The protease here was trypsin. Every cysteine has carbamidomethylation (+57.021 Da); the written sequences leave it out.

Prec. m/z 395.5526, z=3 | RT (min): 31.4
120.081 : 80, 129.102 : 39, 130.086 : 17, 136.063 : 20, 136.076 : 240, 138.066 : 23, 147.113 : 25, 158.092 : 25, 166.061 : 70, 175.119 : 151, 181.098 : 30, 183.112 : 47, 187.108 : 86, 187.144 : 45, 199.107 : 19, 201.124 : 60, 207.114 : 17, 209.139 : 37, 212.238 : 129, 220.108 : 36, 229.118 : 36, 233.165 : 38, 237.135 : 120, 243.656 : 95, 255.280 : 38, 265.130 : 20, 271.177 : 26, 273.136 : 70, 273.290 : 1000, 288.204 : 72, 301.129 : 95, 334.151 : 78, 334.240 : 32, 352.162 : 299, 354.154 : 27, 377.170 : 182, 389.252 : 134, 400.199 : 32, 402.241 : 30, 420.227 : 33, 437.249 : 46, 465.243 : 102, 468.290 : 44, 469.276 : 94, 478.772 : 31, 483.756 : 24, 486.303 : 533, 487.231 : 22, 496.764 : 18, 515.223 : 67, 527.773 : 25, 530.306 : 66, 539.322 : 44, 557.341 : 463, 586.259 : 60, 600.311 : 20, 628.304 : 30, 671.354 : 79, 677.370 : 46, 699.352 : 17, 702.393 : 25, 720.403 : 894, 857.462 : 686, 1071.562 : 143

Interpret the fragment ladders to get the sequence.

Neutral mass 1183.636 Da (precursor m/z 395.5526, 3+).

y series | from C-terminus | start H2O + H+ (19.018):
y1 175.119: +156.101 = R
y2 288.204: +113.085 = L/I
y3 389.252: +101.048 = T
y4 486.303: +97.051 = P
y5 557.341: +71.038 = A
y6 720.403: +163.062 = Y
y7 857.462: +137.059 = H
y9 1071.562: +214.100 = tentatively D + V, order unknown
Mass difference, last y ion to MH+: 113.08 = L/I

The b ions, taken from the N-terminus, build up from a proton (1.007):
b2 229.118: +228.111 = tentatively D + L/I, or E + V, or M + P, order unknown
b4 465.243: +236.125 = tentatively H + V, order unknown
b5 628.304: +163.061 = Y
b6 699.352: +71.048 = A

The complement of y 1071.562 lies 115.03 from b 229.118: D
The complement of y 857.462 lies 99.07 from b 229.118: V

Matched peptide: LDVHYAPTIR. Calculated mass: 1183.635 Da. Telling L from I takes more than these masses.

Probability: 99%
Fragment annotation: 136.076 = Y immonium | 158.092 = y1-17 | 175.119 = y1 | 181.098 = int PT-18 | 199.107 = int PT | 201.124 = a2 | 209.139 = int VH-28 | 229.118 = b2 | 237.135 = int VH | 243.656 = y4^2 | 271.177 = y2-17 | 273.136 = int HY-28 | 288.204 = y2 | 301.129 = int HY | 352.162 = int DVH | 389.252 = y3 | 400.199 = int VHY | 420.227 = y7-18^2 | 437.249 = a4 | 465.243 = b4 | 468.290 = y4-18 | 469.276 = y4-17 | 478.772 = y8^2 | 486.303 = y4 | 496.764 = b9-18^2 | 515.223 = int DVHY | 527.773 = y9-17^2 | 539.322 = y5-18 | 557.341 = y5 | 600.311 = a5 | 628.304 = b5 | 671.354 = a6 | 699.352 = b6 | 702.393 = y6-18 | 720.403 = y6 | 857.462 = y7 | 1071.562 = y9